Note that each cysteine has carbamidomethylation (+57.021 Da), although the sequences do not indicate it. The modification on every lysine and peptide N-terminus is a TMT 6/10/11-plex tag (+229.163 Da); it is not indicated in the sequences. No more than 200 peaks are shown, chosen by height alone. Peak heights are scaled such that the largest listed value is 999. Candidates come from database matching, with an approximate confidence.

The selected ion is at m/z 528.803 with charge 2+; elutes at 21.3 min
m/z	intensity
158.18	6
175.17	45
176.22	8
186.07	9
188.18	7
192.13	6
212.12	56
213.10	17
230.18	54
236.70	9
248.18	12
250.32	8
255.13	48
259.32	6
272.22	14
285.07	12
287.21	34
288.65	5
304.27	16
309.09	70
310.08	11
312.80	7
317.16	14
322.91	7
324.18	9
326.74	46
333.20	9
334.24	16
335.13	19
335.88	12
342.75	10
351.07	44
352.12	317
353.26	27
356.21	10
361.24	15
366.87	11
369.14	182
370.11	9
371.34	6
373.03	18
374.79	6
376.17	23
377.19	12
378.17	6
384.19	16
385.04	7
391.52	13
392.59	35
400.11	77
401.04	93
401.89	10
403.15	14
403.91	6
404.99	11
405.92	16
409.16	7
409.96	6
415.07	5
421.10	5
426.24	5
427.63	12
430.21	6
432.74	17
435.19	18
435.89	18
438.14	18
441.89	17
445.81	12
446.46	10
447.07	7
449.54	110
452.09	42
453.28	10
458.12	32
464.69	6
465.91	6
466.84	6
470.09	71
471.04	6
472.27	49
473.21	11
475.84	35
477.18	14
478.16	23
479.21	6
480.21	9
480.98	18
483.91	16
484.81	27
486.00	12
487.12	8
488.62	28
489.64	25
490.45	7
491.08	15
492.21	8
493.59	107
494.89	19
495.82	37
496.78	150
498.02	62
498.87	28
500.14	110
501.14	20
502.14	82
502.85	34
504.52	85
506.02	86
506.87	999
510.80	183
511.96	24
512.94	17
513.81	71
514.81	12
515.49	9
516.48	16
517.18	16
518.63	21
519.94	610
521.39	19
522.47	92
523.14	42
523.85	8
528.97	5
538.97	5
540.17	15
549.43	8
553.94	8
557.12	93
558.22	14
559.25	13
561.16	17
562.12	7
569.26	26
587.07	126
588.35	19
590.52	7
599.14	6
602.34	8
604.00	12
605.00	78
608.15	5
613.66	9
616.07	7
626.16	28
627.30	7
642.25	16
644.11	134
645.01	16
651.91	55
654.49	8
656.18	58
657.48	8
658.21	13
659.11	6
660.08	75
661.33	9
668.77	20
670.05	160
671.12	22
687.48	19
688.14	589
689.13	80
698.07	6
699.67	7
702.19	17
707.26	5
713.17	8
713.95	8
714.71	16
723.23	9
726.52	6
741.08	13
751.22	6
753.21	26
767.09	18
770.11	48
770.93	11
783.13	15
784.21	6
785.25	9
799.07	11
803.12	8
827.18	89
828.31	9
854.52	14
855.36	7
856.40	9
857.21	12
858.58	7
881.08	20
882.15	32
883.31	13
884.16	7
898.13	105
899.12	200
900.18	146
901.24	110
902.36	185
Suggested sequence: GNVSTPPR
Reliability: 0.99
Lower-ranked matches: none
Modified residues: only the fixed ones
Chemical formula: C42[13C]4H78N13[15N]O14
Calculated monoisotopic mass: 1055.5926 Da
Bonds covered: 5 of 7
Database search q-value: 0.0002
Protein match: Juxtaposed with another zinc finger protein 1 (Jazf1, Q80ZQ5)
Organism: Mus musculus
Precursor neutral mass: 1055.591 Da
Residues the ladder does not order: P6-R8
What each peak is:
b1	287.21
y3-H2O	351.07
y3-NH3	352.12
y3-NH3 isotope	353.26
y3	369.14
y3 isotope	370.11
b2	401.04
b2 isotope	401.89
y4-H2O	452.09
y4-H2O isotope	453.28
y4	470.09
y4 isotope	471.04
a3	472.27
b3	500.14
b3 isotope	501.14
parent-H2O 2+	519.94
y5	557.12
y5 isotope	558.22
b4-H2O	569.26
b4	587.07
y6	656.18
b5	688.14
b5 isotope	689.13
y7-NH3	753.21
y7	770.11
y7 isotope	770.93

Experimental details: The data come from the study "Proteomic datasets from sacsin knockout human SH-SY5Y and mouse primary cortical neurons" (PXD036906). Origin (species): Mus musculus. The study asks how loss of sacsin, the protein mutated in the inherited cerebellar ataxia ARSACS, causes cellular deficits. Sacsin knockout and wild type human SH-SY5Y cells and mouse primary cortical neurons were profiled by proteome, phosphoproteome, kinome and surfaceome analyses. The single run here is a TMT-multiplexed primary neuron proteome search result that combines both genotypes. Proteolytic enzyme: trypsin. Note that fragmentation was by CID. Fragment m/z values are accurate only to about 0.5.